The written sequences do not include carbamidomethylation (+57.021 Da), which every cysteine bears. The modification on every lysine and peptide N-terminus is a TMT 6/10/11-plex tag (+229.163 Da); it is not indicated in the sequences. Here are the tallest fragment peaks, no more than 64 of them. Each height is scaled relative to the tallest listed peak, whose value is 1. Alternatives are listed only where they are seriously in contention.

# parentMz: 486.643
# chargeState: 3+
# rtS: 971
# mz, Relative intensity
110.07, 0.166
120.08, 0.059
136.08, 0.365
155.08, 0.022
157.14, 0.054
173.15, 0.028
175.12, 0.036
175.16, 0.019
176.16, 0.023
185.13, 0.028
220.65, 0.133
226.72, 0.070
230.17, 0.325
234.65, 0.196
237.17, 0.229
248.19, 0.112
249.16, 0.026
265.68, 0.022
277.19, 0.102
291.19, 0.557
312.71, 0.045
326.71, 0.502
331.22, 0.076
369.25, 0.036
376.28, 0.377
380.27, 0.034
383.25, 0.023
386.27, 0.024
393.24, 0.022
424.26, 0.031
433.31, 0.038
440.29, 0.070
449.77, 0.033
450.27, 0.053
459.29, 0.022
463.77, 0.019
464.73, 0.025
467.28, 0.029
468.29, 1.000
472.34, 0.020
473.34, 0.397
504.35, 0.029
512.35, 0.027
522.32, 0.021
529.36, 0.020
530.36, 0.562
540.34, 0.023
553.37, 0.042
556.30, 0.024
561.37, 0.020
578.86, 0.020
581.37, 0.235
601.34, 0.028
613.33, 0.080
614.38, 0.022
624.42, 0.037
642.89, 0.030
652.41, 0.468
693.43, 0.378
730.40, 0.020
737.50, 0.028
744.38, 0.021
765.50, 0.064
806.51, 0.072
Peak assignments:
| m/z | ion |
|---|---|
| 376.28 | y1 |
| 473.34 | y2 |
| 237.17 | y2^2 |
| 530.36 | y3 |
| 265.68 | y3^2 |
| 693.43 | y4 |
| 806.51 | y5 |
| 331.22 | b1 |
| 468.29 | b2 |
| 234.65 | b2^2 |
| 581.37 | b3 |
| 291.19 | b3^2 |
| 652.41 | b4 |
| 326.71 | b4^2 |
| 765.50 | b5 |
| 383.25 | b5^2 |
| 512.35 | y3-H2O |
| 450.27 | b2-H2O |
| 440.29 | a2 |
| 553.37 | a3 |
| 624.42 | a4 |
| 737.50 | a5 |
| 155.08 | internal GP |
| 157.14 | internal LA-CO |
| 185.13 | internal LA |
| 110.07 | imm. H |
| 136.08 | imm. Y |
| 230.17 | cleaved tag |
Peptide: THLAIYGPK (0.99)
Modifications: only the fixed ones; Theoretical neutral mass: 1456.8808 Da; Explained intensity: 83%; Residues whose order the peaks leave open: none

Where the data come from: The sample material stems from Arabidopsis thaliana. Conditions of this sample: material: whole seedlings. Cleaved with trypsin. These are HCD spectra acquired on Q Exactive.